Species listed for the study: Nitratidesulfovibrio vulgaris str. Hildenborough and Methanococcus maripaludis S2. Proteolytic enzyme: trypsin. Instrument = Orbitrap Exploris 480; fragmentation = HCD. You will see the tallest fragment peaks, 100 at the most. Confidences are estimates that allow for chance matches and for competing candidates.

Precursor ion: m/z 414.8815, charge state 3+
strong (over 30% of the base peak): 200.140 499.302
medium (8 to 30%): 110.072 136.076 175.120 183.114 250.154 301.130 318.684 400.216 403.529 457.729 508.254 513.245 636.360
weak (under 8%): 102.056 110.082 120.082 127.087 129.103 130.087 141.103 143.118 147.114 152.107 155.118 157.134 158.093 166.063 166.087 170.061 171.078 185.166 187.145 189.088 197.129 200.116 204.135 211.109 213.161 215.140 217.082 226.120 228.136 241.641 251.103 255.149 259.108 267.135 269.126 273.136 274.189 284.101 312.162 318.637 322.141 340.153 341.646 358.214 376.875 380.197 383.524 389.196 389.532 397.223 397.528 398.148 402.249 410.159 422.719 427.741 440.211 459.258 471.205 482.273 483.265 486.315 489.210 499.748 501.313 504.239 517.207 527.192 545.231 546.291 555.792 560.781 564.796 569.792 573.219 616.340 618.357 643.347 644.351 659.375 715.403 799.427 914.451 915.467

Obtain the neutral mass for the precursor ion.
The calculation (m/z − 1.00728) × 3 returns 1241.623 Da.

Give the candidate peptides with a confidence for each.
{"NLTDYHPQVR": "99%"}

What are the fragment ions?
Imm-H 110.072, Imm-Y 136.076, y1-NH3 158.093, y1 175.120, internal LT-CO 187.145, internal TD-CO 189.088, internal LT-H2O 197.129, a2 200.140, b2-NH3 211.109, internal LT 215.140, internal TD 217.082, internal PQ 226.120, b2 228.136, y4-NH3++ 241.641, y4++ 250.154, internal YH-CO 273.136, y2 274.189, internal YH 301.130, y5++ 318.684, y6++ 400.216, y3 402.249, y7++ 457.729, y4-NH3 482.273, y4 499.302, y8++ 508.254, internal TDYH 517.207, y9-H2O++ 555.792, y9++ 564.796, y5 636.360, y6 799.427, y7 914.451

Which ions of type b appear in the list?
b2.